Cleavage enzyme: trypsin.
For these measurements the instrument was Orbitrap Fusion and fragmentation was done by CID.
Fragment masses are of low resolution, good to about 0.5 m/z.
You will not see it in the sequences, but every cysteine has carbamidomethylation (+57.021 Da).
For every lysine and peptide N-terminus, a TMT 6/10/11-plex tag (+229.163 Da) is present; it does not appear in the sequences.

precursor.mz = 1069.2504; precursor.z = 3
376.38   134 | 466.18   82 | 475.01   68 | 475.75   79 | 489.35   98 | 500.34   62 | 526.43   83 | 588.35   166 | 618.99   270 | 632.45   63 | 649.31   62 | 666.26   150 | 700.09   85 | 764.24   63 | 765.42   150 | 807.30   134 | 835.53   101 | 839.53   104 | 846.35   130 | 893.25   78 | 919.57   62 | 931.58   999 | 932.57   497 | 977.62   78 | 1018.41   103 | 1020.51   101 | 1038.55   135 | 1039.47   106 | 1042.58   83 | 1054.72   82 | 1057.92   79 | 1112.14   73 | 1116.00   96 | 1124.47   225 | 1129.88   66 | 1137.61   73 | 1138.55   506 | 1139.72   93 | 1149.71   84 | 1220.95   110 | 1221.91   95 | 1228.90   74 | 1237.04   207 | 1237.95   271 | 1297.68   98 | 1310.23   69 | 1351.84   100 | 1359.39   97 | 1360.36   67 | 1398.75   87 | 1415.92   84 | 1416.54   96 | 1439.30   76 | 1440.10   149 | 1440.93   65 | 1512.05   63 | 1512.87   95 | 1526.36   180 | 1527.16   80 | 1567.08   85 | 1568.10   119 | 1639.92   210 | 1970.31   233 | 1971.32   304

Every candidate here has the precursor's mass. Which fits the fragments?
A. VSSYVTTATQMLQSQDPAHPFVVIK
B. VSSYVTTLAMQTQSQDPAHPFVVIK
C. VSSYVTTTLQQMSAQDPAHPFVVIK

A = VSSYVTTATQMLQSQDPAHPFVVIK. Matched b and y ions per candidate: 22 for A, 20 for B and 17 for C.

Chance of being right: 99%
Peak annotations:
y1 376.38
y2 489.35
y3 588.35
y9^2+ 618.99
b4-17 649.31
b4 666.26
b11^2+ 700.09
b5 765.42
y6 931.58
y6 isotope 932.57
b8-18 1020.51
b8 1038.55
b8 isotope 1039.47
b19^2+ 1138.55
y20^2+ 1220.95
y10 1351.84
b23^2+ 1359.39
b11 1398.75
b24^2+ 1415.92
y24^2+ 1439.30
y12 1567.08
b13 1639.92